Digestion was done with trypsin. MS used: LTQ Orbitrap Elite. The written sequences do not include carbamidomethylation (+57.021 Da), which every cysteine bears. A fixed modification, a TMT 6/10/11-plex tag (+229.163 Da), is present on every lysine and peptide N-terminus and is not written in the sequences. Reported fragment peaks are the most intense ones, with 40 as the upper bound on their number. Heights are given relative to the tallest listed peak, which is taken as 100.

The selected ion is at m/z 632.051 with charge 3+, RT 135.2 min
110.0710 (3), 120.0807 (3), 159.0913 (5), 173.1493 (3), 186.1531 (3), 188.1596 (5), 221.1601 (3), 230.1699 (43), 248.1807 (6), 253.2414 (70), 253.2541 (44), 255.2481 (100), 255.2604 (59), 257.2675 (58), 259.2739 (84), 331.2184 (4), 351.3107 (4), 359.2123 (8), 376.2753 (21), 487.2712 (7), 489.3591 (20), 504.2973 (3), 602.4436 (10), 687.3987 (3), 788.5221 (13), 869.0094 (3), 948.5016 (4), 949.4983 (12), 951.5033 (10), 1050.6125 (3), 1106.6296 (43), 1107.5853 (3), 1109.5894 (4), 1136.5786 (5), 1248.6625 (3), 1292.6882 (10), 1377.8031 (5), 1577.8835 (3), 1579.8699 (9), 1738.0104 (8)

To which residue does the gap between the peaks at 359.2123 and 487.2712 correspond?
The match is glutamine (Q): gap 128.0589, residue mass 128.0586.

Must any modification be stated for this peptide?
No.

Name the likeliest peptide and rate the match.
EQKFDWILK - 99%

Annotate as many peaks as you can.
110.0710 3 ?
120.0807 3 immonium F
159.0913 5 immonium W
173.1493 3 ?
186.1531 3 ?
188.1596 5 ?
221.1601 3 ?
230.1699 43 tag ion
248.1807 6 ?
253.2414 70 ?
253.2541 44 ?
255.2481 100 ?
255.2604 59 ?
257.2675 58 ?
259.2739 84 ?
331.2184 4 a1
351.3107 4 ?
359.2123 8 b1
376.2753 21 y1
487.2712 7 b2
489.3591 20 y2
504.2973 3 ?
602.4436 10 y3
687.3987 3 ?
788.5221 13 y4
869.0094 3 ?
948.5016 4 ?
949.4983 12 ?
951.5033 10 ?
1050.6125 3 y6
1106.6296 43 b5
1107.5853 3 ?
1109.5894 4 ?
1136.5786 5 ?
1248.6625 3 ?
1292.6882 10 ?
1377.8031 5 ?
1577.8835 3 ?
1579.8699 9 ?
1738.0104 8 ?

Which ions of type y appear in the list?
y1, y2, y3, y4 and y6.

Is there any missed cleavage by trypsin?
1 (after K3).

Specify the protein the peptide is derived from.
Leucine-rich PPR motif-containing protein, mitochondrial (MGAL_10B060224, A0A8B6CJW3), residues 378 to 386.

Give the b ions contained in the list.
b1, b2 and b5.